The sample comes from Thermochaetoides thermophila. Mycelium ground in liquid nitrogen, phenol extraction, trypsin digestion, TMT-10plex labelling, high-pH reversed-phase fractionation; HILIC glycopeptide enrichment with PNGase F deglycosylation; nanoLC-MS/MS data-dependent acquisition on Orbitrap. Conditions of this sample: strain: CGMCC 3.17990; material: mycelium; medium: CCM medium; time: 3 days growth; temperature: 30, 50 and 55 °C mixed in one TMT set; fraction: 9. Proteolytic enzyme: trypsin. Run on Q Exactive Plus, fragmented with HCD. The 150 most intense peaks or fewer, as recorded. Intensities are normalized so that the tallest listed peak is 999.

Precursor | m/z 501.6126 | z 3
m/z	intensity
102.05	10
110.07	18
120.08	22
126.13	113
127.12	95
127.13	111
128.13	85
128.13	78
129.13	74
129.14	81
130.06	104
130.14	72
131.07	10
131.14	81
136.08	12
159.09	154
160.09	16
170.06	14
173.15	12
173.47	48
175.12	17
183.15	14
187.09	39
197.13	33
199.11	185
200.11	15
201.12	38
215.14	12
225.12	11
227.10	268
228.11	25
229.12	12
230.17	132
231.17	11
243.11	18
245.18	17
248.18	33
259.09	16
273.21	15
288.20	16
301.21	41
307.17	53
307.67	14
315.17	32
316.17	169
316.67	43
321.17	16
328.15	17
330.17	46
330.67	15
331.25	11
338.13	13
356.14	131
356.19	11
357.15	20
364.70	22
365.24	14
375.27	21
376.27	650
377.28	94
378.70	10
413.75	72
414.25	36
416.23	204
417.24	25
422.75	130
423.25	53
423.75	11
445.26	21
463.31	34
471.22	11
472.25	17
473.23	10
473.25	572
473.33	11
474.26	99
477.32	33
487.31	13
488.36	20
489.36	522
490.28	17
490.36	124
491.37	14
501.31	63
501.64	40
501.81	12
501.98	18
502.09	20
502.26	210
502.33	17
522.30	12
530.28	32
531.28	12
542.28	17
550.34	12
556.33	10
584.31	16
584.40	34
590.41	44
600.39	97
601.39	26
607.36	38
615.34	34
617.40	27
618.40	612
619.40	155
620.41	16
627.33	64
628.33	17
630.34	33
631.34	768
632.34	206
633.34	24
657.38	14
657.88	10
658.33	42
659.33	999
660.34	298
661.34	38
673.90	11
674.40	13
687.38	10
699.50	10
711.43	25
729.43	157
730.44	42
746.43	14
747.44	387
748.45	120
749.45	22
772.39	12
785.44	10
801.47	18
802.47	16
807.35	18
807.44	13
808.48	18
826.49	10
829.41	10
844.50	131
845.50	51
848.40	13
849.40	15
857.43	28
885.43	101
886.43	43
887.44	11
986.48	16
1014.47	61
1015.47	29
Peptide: [TMT6plex]-AN[Deamidated]GWPEELK[TMT6plex] 99%
Mods: a TMT 6/10/11-plex tag on the N-terminus, deamidation on N2 and a TMT 6/10/11-plex tag on K9
Molecular formula: C63[13C]8H109N13[15N]2O20
Monoisotopic mass: 1501.8182 Da
Mass error: -1.5 ppm
Intensity explained: 80%
Backbone bonds with an ion: 8 of 8
Species: Chaetomium thermophilum
Precursor neutral mass: 1501.816 Da
Order not fixed by the main ion series: none
Marked peaks: imm E 102.05; tag reporter 126.13; tag reporter 127.12; tag reporter 127.13; tag reporter 128.13; tag reporter 128.13; tag reporter 129.13; tag reporter 129.14; tag reporter 130.14; tag reporter 131.14; imm W 159.09; imm W iso1 160.09; internal-PE-CO 199.11; internal-PE-CO iso1 200.11; internal-PE 227.10; internal-PE iso1 228.11; tag ion 230.17; tag ion iso1 231.17; y2(2+) 245.18; internal-EE 259.09; a1 273.21; b1 301.21; internal-PEE-H2O 338.13; internal-PEE 356.14; internal-PEE iso1 357.15; y1 376.27; y1 iso1 377.28; y5-H2O(2+) 413.75; y5-H2O(2+) iso1 414.25; b2 416.23; b2 iso1 417.24; y5(2+) 422.75; y5(2+) iso1 423.25; y5(2+) iso2 423.75; a3 445.26; b3 473.25; b3 iso1 474.26; y2 489.36; y2 iso1 490.36; y2 iso2 491.37; y3-H2O 600.39; y3-H2O iso1 601.39; y3 618.40; y3 iso1 619.40; y3 iso2 620.41; a4 631.34; a4 iso1 632.34; a4 iso2 633.34; b4 659.33; b4 iso1 660.34; b4 iso2 661.34; y4-H2O 729.43; y4-H2O iso1 730.44; y4 747.44; y4 iso1 748.45; y4 iso2 749.45; y5-H2O 826.49; y5 844.50; y5 iso1 845.50; a6 857.43; b6 885.43; b6 iso1 886.43; b6 iso2 887.44; a7 986.48; b7 1014.47; b7 iso1 1015.47